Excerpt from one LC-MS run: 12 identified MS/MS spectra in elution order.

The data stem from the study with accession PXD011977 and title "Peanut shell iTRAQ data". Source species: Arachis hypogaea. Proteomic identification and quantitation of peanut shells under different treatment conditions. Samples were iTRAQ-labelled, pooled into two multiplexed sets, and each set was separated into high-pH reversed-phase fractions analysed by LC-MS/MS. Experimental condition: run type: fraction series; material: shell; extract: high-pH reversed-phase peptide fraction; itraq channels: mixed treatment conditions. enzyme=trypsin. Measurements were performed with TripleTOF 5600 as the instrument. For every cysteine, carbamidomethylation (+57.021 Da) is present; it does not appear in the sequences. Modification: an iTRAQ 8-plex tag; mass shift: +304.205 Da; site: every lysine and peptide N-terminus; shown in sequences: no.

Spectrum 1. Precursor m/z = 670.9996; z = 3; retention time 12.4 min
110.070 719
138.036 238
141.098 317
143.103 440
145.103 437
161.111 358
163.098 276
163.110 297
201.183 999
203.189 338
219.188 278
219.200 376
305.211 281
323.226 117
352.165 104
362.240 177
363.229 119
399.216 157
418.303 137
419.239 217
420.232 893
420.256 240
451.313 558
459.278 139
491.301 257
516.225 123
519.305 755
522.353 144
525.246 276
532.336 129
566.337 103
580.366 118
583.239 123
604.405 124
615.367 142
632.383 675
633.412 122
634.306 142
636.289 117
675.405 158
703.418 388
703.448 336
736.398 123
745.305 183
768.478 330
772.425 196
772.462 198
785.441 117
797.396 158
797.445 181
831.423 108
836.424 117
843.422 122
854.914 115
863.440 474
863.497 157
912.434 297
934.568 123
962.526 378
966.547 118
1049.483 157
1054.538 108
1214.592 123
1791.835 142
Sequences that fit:
1. DVLACVHDGCEK - near certain
Calculated monoisotopic mass: 2010.0124 Da; Mass error: -17.6 ppm; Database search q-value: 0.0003
Peak assignments:
110.070	immonium H
305.211	intact tag
399.216	y4++
420.232	b1+
451.313	y1+
491.301	a2+
519.305	b2+
525.246	y6++
580.366	y2+
604.405	a3+
632.383	b3+
703.418	b4+
797.396	y4+
863.440	b5+
912.434	y5+
962.526	b6+
1049.483	y6+
1214.592	b8+

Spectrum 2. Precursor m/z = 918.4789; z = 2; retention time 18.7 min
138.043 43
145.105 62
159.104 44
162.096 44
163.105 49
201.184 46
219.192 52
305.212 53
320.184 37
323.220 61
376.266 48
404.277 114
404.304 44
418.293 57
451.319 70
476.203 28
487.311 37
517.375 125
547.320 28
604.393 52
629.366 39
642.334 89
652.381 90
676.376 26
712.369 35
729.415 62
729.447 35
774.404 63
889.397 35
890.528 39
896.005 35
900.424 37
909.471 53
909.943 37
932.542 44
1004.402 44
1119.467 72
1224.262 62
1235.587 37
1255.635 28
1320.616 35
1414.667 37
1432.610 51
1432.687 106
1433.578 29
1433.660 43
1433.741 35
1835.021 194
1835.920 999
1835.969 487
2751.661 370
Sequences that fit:
1. VLSIDDDQVSGGGGGR - very likely
Calculated monoisotopic mass: 1834.9328 Da; Mass error: +5.7 ppm; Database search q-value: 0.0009
Peak assignments:
305.212	intact tag
404.277	b1+
517.375	b2+
604.393	b3+
889.397	y10+
909.471	p-H2O++
909.943	p-NH3++
1119.467	y12+
1414.667	y15-H2O+
1432.687	y15+
1433.741	b11+

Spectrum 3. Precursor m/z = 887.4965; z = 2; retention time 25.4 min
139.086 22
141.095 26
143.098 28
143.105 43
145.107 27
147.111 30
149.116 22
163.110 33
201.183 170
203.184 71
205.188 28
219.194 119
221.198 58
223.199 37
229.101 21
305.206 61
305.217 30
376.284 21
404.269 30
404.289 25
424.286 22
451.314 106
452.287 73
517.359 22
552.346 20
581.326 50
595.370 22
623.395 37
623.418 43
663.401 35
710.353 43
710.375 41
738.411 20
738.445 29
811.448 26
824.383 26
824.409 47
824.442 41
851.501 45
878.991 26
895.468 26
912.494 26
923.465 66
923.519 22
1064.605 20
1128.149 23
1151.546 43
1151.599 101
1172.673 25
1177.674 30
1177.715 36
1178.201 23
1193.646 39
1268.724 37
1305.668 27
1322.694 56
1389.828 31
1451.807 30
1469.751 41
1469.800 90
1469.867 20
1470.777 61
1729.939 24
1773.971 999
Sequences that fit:
1. FEENVLDATK - near certain
Calculated monoisotopic mass: 1772.9770 Da; Mass error: +0.8 ppm; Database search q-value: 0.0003
Peak assignments:
424.286	a1+
451.314	y1+
452.287	b1+
581.326	b2+
623.395	y3+
710.375	b3+
738.411	y4+
824.409	b4+
851.501	y5+
878.991	p-NH3++
895.468	a5+
923.465	b5+
1064.605	y7+
1151.599	b7+
1193.646	y8+
1305.668	b9-H2O+
1322.694	y9+
1773.971	p+

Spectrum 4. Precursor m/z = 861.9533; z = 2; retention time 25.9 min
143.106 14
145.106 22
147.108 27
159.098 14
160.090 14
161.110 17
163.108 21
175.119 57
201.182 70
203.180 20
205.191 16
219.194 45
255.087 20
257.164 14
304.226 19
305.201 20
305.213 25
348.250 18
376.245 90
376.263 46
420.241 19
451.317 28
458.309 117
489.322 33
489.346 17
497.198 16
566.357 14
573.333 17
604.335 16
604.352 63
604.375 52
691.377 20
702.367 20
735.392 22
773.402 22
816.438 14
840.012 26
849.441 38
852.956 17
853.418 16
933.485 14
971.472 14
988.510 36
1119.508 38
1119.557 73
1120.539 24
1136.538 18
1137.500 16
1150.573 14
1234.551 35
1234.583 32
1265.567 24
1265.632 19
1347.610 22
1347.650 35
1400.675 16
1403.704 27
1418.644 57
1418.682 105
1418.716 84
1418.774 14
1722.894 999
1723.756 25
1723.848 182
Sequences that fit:
1. ALDMNTAEDAIVR - near certain
Calculated monoisotopic mass: 1721.8925 Da; Mass error: -0.3 ppm; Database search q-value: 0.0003
Peak assignments:
175.119	y1+
257.164	y2-NH3+
305.213	intact tag
348.250	a1+
376.245	b1+
458.309	y4+
573.333	y5+
604.352	b3+
702.367	y6+
735.392	b4+
773.402	y7+
849.441	b5+
852.956	p-H2O++
971.472	y9-NH3+
988.510	y9+
1119.557	y10+
1150.573	b8+
1234.583	y11+
1347.650	y12+
1722.894	p+

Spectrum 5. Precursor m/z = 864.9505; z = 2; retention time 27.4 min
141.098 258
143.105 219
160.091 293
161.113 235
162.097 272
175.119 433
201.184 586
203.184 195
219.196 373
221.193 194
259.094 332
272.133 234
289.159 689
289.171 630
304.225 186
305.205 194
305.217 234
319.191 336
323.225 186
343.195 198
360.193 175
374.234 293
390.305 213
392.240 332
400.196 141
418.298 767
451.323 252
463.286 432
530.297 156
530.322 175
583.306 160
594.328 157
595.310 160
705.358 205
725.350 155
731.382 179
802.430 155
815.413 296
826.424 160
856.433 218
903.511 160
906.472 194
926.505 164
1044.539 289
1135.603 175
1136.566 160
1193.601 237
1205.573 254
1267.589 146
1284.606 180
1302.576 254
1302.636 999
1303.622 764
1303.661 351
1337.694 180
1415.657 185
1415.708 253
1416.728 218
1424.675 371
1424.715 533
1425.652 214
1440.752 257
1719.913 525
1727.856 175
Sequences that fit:
1. SAMMTTATILDNR - near certain
Calculated monoisotopic mass: 1727.8853 Da; Mass error: +0.7 ppm; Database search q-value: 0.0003
Peak assignments:
175.119	y1+
272.133	y2-NH3+
289.159	y2+
392.240	b1+
463.286	b2+
594.328	b3+
725.350	b4+
802.430	y7+
826.424	b5+
856.433	p-NH3++
1440.752	b11+

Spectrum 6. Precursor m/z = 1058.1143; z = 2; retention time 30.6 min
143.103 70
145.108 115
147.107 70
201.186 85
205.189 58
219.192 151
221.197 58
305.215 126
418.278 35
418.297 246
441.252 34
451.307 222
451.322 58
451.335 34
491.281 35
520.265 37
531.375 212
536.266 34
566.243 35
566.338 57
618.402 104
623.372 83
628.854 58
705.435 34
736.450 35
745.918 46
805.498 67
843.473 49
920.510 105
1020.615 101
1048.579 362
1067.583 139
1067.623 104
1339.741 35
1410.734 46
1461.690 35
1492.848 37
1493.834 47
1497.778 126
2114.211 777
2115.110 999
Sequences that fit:
1. LLSSTNQPSFLGDK - near certain
Calculated monoisotopic mass: 2114.1833 Da; Mass error: +14.5 ppm; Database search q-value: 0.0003
Peak assignments:
418.297	b1+
451.322	y1+
531.375	b2+
566.338	y2+
618.402	b3+
623.372	y3+
705.435	b4+
736.450	y4+
1048.579	b7+
1067.623	y7+
1410.734	y10+
1492.848	b11+
1497.778	y11+

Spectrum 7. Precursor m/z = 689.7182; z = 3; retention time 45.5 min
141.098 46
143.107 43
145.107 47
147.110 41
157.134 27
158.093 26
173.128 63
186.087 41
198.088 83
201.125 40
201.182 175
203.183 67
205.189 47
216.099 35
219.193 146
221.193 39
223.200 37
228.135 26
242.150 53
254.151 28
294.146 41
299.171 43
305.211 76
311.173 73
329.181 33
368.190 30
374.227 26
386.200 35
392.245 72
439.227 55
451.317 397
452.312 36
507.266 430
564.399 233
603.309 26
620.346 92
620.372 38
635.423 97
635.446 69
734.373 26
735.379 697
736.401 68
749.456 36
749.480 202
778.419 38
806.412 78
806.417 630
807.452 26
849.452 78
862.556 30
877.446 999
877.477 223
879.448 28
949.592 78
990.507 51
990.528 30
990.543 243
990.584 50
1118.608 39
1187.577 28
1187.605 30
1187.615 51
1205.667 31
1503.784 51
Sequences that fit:
1. SDIDAALQSLNALK - near certain
Calculated monoisotopic mass: 2066.1833 Da; Mass error: -24.4 ppm; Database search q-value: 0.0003
Peak assignments:
158.093	int NA-CO
186.087	int NA
198.088	int QS-H2O
216.099	int QS
228.135	int LN
242.150	int LQ
299.171	int LNA
305.211	intact tag
329.181	int LQS
386.200	int SLNA
392.245	b1+
451.317	y1+
507.266	b2+
564.399	y2+
620.346	b3+
635.446	y3+
735.379	b4+
749.480	y4+
778.419	a5+
806.417	b5+
849.452	a6+
862.556	y5+
877.446	b6+
949.592	y6+
990.543	b7+
1118.608	b8+
1187.615	b9-H2O+
1503.784	b12+

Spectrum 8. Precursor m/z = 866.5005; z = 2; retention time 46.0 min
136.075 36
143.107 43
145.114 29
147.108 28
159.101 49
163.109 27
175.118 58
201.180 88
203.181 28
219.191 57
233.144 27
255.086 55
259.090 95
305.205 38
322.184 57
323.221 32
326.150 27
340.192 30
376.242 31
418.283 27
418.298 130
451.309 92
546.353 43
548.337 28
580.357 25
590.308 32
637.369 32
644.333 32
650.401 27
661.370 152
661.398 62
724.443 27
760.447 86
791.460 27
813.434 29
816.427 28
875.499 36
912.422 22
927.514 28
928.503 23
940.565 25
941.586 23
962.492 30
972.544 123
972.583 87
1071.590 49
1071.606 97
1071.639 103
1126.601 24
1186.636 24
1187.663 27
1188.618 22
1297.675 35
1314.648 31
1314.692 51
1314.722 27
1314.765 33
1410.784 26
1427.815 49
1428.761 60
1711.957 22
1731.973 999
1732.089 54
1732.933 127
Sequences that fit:
1. LQDVPTLPLEFR - near certain
Calculated monoisotopic mass: 1730.9874 Da; Mass error: -0.5 ppm; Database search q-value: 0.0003
Peak assignments:
175.118	y1+
322.184	y2+
418.298	b1+
546.353	b2+
644.333	y5-NH3+
661.370	b3+
760.447	b4+
875.499	y7+
972.544	y8+
1071.606	y9+
1071.639	b7+
1186.636	y10+
1297.675	y11-NH3+
1314.692	y11+
1410.784	b10+
1731.973	p+

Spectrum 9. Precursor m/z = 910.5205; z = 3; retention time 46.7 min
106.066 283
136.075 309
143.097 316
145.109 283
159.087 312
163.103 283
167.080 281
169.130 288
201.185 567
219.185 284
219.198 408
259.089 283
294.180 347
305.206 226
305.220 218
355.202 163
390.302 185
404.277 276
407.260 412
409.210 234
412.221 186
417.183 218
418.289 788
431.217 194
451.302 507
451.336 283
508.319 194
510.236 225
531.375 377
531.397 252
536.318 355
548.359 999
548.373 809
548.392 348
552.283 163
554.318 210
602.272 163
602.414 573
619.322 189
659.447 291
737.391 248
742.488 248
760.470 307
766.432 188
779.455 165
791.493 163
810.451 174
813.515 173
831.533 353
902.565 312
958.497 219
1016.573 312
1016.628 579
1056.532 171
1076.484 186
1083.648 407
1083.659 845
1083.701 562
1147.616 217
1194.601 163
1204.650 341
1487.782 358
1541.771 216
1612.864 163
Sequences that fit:
1. IIAGTAANMGIDVDPPVLEPK - very likely
Calculated monoisotopic mass: 2728.5295 Da; Mass error: +3.7 ppm; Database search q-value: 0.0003
Peak assignments:
294.180	int PPV
390.302	a1+
407.260	int PPVL
418.289	b1+
531.375	b2+
548.373	y2+
602.414	b3+
659.447	b4+
742.488	b5-H2O+
760.470	b5+
813.515	b6-H2O+
831.533	b6+
902.565	b7+
1083.659	y7+
1147.616	y20-H2O++
1204.650	b10+

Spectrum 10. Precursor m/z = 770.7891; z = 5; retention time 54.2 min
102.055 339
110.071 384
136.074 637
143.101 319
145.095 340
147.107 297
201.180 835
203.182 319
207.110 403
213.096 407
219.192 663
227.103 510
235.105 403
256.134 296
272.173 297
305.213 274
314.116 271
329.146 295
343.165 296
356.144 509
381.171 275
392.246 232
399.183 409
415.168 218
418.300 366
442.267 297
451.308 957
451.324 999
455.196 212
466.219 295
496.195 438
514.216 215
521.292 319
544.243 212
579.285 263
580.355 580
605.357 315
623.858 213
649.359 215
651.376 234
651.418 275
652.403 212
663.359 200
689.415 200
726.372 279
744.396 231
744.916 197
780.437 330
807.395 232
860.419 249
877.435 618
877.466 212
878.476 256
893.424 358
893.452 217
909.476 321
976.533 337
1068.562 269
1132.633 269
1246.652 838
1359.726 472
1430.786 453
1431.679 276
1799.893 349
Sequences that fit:
1. TDSRPSIANLAGENSFIDNLPEEVVANSYGLPR - very likely
Calculated monoisotopic mass: 3848.9488 Da; Mass error: -10.3 ppm; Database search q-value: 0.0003
Peak assignments:
102.055	immonium E
136.074	immonium Y
272.173	y2+
305.213	intact tag
343.165	int IDN
521.292	b2+
744.396	b12++
860.419	y8-NH3+
877.466	y8+
909.476	b15++
976.533	y9+
1132.633	b8+
1246.652	b9+
1359.726	b10+
1430.786	b11+
1799.893	b15-H2O+

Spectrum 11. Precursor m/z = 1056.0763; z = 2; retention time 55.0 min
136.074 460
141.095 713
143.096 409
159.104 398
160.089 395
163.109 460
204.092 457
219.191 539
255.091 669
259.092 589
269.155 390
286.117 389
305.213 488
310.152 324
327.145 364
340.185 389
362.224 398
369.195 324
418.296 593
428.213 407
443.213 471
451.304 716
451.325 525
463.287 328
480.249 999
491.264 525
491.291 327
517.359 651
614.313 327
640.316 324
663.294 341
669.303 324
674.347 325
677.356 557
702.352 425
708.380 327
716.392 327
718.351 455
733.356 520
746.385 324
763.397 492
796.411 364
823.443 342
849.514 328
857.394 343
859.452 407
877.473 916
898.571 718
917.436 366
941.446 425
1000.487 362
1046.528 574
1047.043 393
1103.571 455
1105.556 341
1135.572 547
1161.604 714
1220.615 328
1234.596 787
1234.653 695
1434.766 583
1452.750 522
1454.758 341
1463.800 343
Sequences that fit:
1. GEWSIVQGLEIDAFSR - very likely
Calculated monoisotopic mass: 2110.1002 Da; Mass error: +17.9 ppm; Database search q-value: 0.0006
Peak assignments:
305.213	intact tag
428.213	int QGLE
463.287	a2+
480.249	y4+
677.356	b3+
708.380	y6+
746.385	b4-H2O+
859.452	b5-H2O+
877.473	b5+
1047.043	p-H2O++
1135.572	y10+
1161.604	b8+
1234.653	y11+
1434.766	y13+

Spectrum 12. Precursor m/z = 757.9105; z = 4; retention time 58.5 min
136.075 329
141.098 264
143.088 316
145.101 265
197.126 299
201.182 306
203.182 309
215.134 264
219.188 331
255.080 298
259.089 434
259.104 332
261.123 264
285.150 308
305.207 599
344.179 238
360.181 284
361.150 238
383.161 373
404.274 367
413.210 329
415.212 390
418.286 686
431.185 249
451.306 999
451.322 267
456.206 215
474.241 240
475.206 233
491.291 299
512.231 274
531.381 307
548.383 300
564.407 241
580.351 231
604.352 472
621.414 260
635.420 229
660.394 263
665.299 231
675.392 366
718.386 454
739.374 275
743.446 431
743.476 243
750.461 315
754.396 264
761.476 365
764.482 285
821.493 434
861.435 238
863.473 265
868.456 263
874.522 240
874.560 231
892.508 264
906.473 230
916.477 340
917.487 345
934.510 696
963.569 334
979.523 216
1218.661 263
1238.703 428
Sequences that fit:
1. LLETLQGSASVDESAFLAAAEAVK - very likely
Calculated monoisotopic mass: 3027.6590 Da; Mass error: -15.2 ppm; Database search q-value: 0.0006
Peak assignments:
418.286	b1+
451.322	y1+
531.381	b2+
621.414	y3+
743.446	b4-H2O+
750.461	y4+
761.476	b4+
821.493	y5+
874.522	y6-H2O+
874.560	b5+
906.473	y15++
963.569	y7+
Likely interfering peptide: GELASTAVNAPMVPSEVLTELQPYVDLAEK (5+), giving b3+ 604.352, b4+ 675.392, b6+ 863.473, b7+ 934.510, b10+ 1218.661